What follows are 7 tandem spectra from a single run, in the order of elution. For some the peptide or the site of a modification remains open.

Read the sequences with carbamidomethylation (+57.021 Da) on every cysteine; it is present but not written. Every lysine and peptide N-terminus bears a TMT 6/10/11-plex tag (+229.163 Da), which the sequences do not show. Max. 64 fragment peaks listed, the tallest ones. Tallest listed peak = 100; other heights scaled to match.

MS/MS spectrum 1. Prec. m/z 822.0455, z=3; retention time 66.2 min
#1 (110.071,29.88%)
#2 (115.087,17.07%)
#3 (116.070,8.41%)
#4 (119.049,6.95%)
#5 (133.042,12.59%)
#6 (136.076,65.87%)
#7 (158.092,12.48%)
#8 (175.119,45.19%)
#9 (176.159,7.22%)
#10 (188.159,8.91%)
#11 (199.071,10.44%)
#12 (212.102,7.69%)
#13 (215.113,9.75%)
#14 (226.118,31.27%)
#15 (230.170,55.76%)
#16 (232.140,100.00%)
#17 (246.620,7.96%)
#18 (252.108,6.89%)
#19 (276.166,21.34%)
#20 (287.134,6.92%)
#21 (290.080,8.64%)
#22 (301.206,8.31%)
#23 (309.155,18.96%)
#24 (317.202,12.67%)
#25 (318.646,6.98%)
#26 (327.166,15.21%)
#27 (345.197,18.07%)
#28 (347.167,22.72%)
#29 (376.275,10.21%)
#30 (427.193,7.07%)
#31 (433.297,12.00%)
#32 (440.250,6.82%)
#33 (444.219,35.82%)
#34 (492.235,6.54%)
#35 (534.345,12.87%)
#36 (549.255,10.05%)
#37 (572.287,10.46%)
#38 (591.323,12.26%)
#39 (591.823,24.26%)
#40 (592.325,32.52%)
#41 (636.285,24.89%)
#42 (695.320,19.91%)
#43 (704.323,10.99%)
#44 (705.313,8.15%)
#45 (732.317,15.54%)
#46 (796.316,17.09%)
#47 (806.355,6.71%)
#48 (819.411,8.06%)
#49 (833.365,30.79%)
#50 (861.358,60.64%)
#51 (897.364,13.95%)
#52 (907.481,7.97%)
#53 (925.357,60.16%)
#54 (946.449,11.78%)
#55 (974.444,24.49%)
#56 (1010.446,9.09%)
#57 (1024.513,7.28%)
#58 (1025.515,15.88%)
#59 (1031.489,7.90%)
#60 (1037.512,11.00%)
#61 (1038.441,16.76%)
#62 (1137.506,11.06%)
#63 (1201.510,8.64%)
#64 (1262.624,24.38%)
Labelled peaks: y1 +R = 175.119 | y2 +G = 232.140 | y3 +N[Deamidated] = 347.167 | y4 +P = 444.219 | y6 +HN = 695.320 | y9 +TIQ = 1037.512 | y11 +PQ = 1262.624 | b1 +D = 345.197 | b2 +M[Oxidation] = 492.235 | b3 +G = 549.255 | b4 +S = 636.285 | b5 +C = 796.316 | b6 +E = 925.357 | b7 +I = 1038.441 | b8 +Y = 1201.510 | y1-NH3 = 158.092 | y2-NH3 = 215.113 | y4-NH3 = 427.193 | y7-NH3 = 806.355 | b4-CH4SO = 572.287 | b5-CH4SO = 732.317 | b6-CH4SO = 861.358 | b7-CH4SO = 974.444 | b8-CH4SO = 1137.506 | a1 = 317.202 | a6 = 897.364 | a7 = 1010.446 | internal-NP = 212.102 | internal-PQ = 226.118 | internal-HN = 252.108 | internal-CE = 290.080 | internal-PQT-H2O = 309.155 | internal-PQT = 327.166 | internal-PQTI = 440.250 | immonium H = 110.071 | immonium C(cam) = 133.042 | immonium Y = 136.076 | whole tag = 230.170
Assignment: DM[Oxidation]GSCEIYPQTIQHNPN[Deamidated]GR picked at isotope +1 [good, 90%]

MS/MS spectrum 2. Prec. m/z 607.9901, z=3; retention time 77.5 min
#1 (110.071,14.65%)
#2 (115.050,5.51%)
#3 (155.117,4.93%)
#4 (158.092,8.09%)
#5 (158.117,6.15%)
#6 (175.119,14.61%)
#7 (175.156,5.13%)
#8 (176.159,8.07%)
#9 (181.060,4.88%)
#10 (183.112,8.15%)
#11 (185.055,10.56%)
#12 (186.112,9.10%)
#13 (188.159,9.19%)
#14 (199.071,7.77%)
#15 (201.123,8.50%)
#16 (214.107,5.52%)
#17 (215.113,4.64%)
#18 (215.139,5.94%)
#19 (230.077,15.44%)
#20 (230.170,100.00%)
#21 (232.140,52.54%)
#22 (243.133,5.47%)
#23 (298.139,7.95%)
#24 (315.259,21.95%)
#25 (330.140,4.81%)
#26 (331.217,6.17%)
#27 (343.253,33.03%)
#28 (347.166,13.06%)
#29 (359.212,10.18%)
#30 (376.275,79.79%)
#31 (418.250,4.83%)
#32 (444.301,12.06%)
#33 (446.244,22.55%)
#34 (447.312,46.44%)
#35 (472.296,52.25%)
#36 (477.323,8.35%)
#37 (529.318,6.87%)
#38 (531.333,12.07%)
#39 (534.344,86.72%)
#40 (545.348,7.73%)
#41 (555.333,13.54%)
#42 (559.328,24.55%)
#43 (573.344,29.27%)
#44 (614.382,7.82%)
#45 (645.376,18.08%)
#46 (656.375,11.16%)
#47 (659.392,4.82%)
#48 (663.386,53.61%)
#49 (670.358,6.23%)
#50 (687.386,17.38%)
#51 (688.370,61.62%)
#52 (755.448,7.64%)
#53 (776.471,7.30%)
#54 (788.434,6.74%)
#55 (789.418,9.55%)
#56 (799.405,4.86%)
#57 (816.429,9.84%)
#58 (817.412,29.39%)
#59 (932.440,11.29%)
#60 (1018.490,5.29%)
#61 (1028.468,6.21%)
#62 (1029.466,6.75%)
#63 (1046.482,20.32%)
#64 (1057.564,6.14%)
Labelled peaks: y1 +K = 376.275 | y2 +A = 447.312 | y3 +S = 534.344 | y4 +E = 663.386 | y5 +L = 776.471 | b1 +I = 343.253 | b2 +E = 472.296 | b3 +T = 573.344 | b4 +N[Deamidated] = 688.370 | b5 +E = 817.412 | b6 +N[Deamidated] = 932.440 | b7 +N = 1046.482 | y4-H2O = 645.376 | b3-H2O = 555.333 | b4-H2O = 670.358 | b5-H2O = 799.405 | b7-H2O = 1028.468 | a1 = 315.259 | a2 = 444.301 | a3 = 545.348 | a5 = 789.418 | a7 = 1018.490 | internal-LE-CO = 215.139 | internal-N[Deamidated]N = 230.077 | internal-LE = 243.133 | whole tag = 230.170 | b7-H2O iso1 = 1029.466
Assignment: IETN[Deamidated]EN[Deamidated]NLESAK [good, 90%]; or IETN[Deamidated]ENN[Deamidated]LESAK [speculative, 10%]
Same sequence; the site is what is uncertain.

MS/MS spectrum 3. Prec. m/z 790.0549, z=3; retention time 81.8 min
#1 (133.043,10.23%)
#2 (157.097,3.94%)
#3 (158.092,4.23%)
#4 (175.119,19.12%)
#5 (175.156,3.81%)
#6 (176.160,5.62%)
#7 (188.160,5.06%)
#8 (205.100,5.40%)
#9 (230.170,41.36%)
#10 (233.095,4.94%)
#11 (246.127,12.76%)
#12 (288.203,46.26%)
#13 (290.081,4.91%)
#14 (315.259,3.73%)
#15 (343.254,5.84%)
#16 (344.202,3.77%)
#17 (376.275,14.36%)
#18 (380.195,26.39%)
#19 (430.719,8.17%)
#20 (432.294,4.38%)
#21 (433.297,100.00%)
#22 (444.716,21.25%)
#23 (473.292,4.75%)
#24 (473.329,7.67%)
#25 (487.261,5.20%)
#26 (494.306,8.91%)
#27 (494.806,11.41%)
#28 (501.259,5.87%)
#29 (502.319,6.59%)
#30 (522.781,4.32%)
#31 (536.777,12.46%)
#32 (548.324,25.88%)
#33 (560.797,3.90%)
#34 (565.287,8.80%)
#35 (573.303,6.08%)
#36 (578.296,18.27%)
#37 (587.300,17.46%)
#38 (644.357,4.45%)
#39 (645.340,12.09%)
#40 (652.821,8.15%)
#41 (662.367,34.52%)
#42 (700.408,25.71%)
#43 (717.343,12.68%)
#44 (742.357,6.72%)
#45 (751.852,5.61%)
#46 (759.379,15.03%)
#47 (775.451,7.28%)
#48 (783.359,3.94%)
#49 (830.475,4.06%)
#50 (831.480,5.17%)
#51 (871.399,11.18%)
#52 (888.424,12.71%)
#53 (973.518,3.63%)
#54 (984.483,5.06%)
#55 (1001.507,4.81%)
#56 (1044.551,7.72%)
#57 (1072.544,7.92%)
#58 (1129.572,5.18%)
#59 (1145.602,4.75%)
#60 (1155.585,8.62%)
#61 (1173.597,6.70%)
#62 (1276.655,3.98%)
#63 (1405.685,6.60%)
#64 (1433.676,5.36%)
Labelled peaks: y1 +K = 376.275 | y2 +G = 433.297 | y3 +N[Deamidated] = 548.324 | y4 +N = 662.367 | y5 +I = 775.451 | b3 +ERE = 644.357 | b4 +D = 759.379 | b4 2+ = 380.195 | b5 +E = 888.424 | b5 2+ = 444.716 | b6 +I = 1001.507 | b6 2+ = 501.259 | b7 +A = 1072.544 | b7 2+ = 536.777 | b8 +T = 1173.597 | b8 2+ = 587.300 | b9 2+ +M = 652.821 | b10 +E = 1433.676 | b10 2+ = 717.343 | y4-NH3 = 645.340 | b4-NH3 = 742.357 | b5-NH3 = 871.399 | b6-NH3 = 984.483 | b8-H2O = 1155.585 | b8-H2O 2+ = 578.296 | a6 = 973.518 | a7 = 1044.551 | a8 = 1145.602 | a10 = 1405.685 | internal-TM-CO = 205.100 | internal-TM = 233.095 | internal-EC = 290.081 | immonium C(cam) = 133.043 | whole tag = 230.170
Assignment: EREDEIATMECINN[Deamidated]GK [firm, 99%]

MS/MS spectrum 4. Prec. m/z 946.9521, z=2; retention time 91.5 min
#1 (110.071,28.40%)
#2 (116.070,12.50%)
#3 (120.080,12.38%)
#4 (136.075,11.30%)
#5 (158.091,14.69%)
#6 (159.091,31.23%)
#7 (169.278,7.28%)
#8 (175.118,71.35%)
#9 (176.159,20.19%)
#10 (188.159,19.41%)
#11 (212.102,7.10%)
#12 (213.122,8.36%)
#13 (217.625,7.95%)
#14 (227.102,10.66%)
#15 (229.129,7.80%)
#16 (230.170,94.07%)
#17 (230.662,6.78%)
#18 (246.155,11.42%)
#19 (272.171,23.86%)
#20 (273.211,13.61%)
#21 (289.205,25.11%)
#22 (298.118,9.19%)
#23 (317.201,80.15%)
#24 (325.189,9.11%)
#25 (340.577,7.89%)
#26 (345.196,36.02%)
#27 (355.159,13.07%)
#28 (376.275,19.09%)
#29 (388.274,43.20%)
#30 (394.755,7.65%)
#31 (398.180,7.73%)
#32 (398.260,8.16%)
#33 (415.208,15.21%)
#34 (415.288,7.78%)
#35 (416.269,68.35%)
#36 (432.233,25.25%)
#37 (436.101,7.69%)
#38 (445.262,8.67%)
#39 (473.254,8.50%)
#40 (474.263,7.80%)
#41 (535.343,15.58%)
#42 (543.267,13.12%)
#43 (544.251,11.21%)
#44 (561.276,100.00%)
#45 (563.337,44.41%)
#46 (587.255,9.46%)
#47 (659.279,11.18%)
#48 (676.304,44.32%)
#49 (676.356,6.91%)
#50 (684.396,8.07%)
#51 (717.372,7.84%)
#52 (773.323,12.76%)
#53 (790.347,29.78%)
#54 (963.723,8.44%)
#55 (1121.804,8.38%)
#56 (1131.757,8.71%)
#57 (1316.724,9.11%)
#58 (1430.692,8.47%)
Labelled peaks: y1 +R = 175.118 | y2 +A = 246.155 | y3 +W = 432.233 | y4 +E = 561.276 | y5 +N[Deamidated] = 676.304 | y6 +N = 790.347 | b1 +S = 317.201 | b2 +V = 416.269 | b3 +F = 563.337 | y1-NH3 = 158.091 | y2-NH3 = 229.129 | y3-NH3 = 415.208 | y4-H2O = 543.267 | y4-NH3 = 544.251 | y5-NH3 = 659.279 | y6-NH3 = 773.323 | b2-H2O = 398.260 | a1 = 289.205 | a2 = 388.274 | a3 = 535.343 | internal-PE = 227.102 | internal-PEQ = 355.159 | immonium F = 120.080 | immonium W = 159.091 | whole tag = 230.170
Assignment: SVFPEQAN[Deamidated]NN[Deamidated]EWAR [fair, 75%]; or SVFPEQANN[Deamidated]N[Deamidated]EWAR [speculative, 20%]
Same sequence; the site is what is uncertain.

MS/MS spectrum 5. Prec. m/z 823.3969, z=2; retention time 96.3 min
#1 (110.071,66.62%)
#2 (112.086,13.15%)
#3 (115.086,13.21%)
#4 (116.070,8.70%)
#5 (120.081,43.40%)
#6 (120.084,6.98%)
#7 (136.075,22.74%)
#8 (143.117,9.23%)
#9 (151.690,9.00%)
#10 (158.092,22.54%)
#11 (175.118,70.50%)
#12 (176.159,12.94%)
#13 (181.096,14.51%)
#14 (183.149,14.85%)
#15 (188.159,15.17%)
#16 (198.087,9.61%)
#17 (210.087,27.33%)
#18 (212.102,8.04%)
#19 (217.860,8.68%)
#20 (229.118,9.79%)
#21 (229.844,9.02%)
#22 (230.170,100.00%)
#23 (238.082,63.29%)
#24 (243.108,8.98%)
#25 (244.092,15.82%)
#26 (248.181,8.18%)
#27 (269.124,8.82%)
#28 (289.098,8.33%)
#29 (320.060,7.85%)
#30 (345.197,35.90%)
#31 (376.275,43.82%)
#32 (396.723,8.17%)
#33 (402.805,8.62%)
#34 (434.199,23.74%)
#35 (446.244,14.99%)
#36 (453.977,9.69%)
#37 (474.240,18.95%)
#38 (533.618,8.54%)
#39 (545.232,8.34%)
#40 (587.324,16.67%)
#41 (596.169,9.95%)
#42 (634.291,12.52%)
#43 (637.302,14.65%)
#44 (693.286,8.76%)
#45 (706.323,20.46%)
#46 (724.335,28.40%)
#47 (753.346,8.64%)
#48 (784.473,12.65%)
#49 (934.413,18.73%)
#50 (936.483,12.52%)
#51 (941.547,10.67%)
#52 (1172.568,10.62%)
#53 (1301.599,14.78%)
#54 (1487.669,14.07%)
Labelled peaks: y1 +R = 175.118 | y4 +SGD = 434.199 | y10 = 1172.568 | y11 +Q[Deamidated] = 1301.599 | b1 +D = 345.197 | b2 +Q[Deamidated] = 474.240 | b3 +Y = 637.302 | b4 +S = 724.335 | b6 +VI = 936.483 | y1-NH3 = 158.092 | y5-H2O = 545.232 | y6-NH3 = 693.286 | b4-H2O = 706.323 | a2 = 446.244 | immonium R-NH3 = 112.086 | immonium F = 120.081 | immonium Y = 136.075 | whole tag = 230.170
Assignment: DQ[Deamidated]YSVIFESGDR [firm, 99%]

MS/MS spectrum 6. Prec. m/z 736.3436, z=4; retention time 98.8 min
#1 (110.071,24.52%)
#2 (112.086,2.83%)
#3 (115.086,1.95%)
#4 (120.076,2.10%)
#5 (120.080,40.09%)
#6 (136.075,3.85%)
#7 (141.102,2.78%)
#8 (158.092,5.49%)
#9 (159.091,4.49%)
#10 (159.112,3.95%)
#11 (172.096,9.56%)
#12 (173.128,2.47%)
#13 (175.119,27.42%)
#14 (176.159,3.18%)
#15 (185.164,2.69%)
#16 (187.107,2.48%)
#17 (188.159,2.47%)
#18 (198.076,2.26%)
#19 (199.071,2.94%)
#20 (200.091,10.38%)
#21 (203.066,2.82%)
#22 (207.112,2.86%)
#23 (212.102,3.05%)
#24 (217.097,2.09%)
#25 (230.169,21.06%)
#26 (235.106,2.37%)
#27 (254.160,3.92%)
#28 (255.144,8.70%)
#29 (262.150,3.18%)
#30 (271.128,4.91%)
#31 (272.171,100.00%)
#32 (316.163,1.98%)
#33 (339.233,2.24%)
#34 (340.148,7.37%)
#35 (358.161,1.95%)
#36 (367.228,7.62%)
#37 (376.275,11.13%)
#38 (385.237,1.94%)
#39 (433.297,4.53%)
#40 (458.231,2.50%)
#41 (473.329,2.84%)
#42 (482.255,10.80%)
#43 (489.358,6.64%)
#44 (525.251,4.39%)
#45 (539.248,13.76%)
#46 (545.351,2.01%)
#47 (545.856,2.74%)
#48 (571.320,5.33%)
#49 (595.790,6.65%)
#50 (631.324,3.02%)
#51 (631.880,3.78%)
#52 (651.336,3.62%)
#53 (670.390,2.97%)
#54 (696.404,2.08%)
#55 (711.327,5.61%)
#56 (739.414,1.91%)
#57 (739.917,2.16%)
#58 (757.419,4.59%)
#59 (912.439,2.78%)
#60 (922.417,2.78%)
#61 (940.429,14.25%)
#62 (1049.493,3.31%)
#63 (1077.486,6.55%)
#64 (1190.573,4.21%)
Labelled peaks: y1 +R = 175.119 | y2 +P = 272.171 | y4 +AD = 458.231 | y5 +I = 571.320 | y6 +V = 670.390 | y7 +S = 757.419 | b1 +H = 367.228 | b2 +N[Deamidated] = 482.255 | b4 +ND = 711.327 | b6 +TQ = 940.429 | b7 +H = 1077.486 | b7 2+ = 539.248 | b8 +I = 1190.573 | b8 2+ = 595.790 | y1-NH3 = 158.092 | y2-H2O = 254.160 | y2-NH3 = 255.144 | y7-H2O = 739.414 | b6-H2O = 922.417 | a1 = 339.233 | a6 = 912.439 | a7 = 1049.493 | internal-SV-CO = 159.112 | internal-SV = 187.107 | internal-SD = 203.066 | internal-FS-CO = 207.112 | internal-FS-H2O = 217.097 | internal-FS = 235.106 | immonium H = 110.071 | immonium R-NH3 = 112.086 | immonium F = 120.080 | immonium W = 159.091 | whole tag = 230.169
Assignment: HN[Deamidated]NDTQHIWESDSNEFSVIADPR picked at isotope +1 [good, 85%]

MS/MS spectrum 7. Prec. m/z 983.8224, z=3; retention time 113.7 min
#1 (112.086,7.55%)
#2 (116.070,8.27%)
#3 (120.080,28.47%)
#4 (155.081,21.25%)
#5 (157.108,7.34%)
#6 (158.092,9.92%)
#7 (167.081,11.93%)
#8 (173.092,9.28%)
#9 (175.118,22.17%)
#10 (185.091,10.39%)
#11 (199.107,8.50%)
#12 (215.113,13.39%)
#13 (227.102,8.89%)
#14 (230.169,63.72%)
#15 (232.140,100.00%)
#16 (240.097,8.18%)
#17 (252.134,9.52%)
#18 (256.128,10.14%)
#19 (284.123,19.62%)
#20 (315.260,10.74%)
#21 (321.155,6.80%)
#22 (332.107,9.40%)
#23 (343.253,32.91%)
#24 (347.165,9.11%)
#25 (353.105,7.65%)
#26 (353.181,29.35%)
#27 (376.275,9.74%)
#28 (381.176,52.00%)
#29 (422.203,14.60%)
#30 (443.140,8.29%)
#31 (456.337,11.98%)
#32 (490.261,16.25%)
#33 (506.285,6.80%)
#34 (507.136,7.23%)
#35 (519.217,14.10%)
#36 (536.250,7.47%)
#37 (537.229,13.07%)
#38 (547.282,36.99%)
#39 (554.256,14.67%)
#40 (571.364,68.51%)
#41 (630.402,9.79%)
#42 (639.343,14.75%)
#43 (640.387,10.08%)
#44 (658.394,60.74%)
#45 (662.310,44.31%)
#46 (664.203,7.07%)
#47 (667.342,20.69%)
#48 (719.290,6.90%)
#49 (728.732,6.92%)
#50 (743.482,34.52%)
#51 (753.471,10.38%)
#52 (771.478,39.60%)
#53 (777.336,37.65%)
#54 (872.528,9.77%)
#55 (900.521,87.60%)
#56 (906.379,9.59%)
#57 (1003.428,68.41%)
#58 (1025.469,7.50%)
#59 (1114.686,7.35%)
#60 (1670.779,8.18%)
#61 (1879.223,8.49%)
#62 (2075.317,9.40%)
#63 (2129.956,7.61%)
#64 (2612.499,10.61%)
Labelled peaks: y1 +R = 175.118 | y2 +G = 232.140 | y3 +D = 347.165 | y5 +TV = 547.282 | y6 +D = 662.310 | y7 +N[Deamidated] = 777.336 | y8 +E = 906.379 | y9 +P = 1003.428 | y20 2+ = 1025.469 | b1 +L = 343.253 | b2 +L = 456.337 | b3 +D = 571.364 | b4 +S = 658.394 | b5 +L = 771.478 | b6 +E = 900.521 | y1-H2O = 157.108 | y1-NH3 = 158.092 | y2-NH3 = 215.113 | b4-H2O = 640.387 | b5-H2O = 753.471 | a1 = 315.260 | a4 = 630.402 | a5 = 743.482 | a6 = 872.528 | internal-PG = 155.081 | internal-PS-H2O = 167.081 | internal-PS = 185.091 | internal-EP-CO = 199.107 | internal-EP = 227.102 | internal-PPG = 252.134 | internal-PGE = 284.123 | internal-N[Deamidated]DT = 332.107 | internal-EPPG = 381.176 | internal-PGPSTN = 554.256 | immonium R-NH3 = 112.086 | whole tag = 230.169
Assignment: LLDSLEPPGEPGPSTNIPEN[Deamidated]DTVDGR [firm, 99%]

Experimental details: The sample was obtained from Homo sapiens. Sample conditions: strain: KKU-100; material: biliary tract cancer cells; extract: whole proteome. Peptides were produced with trypsin as the protease. Instrument of acquisition: Q Exactive.